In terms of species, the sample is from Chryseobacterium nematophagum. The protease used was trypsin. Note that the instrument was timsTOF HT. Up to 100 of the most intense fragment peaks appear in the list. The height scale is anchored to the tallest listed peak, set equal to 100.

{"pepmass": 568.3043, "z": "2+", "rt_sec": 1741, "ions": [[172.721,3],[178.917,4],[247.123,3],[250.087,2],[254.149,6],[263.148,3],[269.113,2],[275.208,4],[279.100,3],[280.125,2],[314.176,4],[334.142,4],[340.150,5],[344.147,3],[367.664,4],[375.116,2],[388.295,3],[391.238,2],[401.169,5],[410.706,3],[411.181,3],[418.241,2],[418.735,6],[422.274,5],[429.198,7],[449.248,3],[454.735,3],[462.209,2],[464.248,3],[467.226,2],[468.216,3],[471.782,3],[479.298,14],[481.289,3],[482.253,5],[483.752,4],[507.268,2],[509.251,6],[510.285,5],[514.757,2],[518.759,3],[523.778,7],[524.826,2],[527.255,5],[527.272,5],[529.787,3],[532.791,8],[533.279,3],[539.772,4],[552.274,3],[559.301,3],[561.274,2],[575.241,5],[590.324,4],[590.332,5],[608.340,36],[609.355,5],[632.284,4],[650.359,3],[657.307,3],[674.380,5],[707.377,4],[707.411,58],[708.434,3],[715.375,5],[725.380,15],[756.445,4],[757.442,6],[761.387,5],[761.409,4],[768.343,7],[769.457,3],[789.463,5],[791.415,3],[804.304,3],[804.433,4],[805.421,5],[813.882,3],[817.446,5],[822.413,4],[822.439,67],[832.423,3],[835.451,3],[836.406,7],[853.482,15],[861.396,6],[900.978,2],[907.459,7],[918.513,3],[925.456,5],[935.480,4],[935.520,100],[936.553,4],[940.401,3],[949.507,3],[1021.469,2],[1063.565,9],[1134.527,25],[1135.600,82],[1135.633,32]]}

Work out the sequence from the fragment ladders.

Precursor m/z 568.3043 at 2+ works out to 1134.594 Da neutral mass.

Stepping through the y ions from the C-terminus, beginning from water plus a proton (19.018):
y2 275.208: +256.190 = maybe K + K
y3 422.274: +147.066 = F
y4 479.298: +57.024 = G
y5 608.340: +129.042 = E
y6 707.411: +99.071 = V
y7 822.439: +115.028 = D
y8 935.520: +113.081 = L/I
MH+ minus the last y ion: 200.08 = possibly A + E

Series: b; read from: N-terminus; start: a proton (1.007):
b(n) 314.176: +313.169 = residues left unassigned
b(n) 429.198: +115.022 = D
b(n) 657.307: +228.109 = possibly D + L/I, or E + V, or M + P
b(n) 861.396: +204.089 = possibly F + G
Difference between MH+ less water and the last b ion: 256.19 = maybe K + K

The steps fix <200.08>LDVEGF<256.190>, where a mass stands for residues that they leave open. Each L may be isoleucine.

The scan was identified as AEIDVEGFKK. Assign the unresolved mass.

200.08 = AE (calculated 200.080)
256.190 = KK (calculated 256.190)
The peptide's calculated mass is 1134.592 Da.

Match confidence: 0.99
Ion assignments: y2 (275.208), b3 (314.176), internal EGF (334.142), internal DVE (344.147), internal DVEG (401.169), b4-H2O (411.181), y3 (422.274), b4 (429.198), y4 (479.298), y9-H2O 2+ (523.778), y9 2+ (532.791), prec-H2O 2+ (559.301), y5-H2O (590.332), y5 (608.340), b6 (657.307), y6 (707.411), y7-H2O (804.433), y7-NH3 (805.421), y7 (822.439), b8 (861.396), y8 (935.520), prec (1135.600)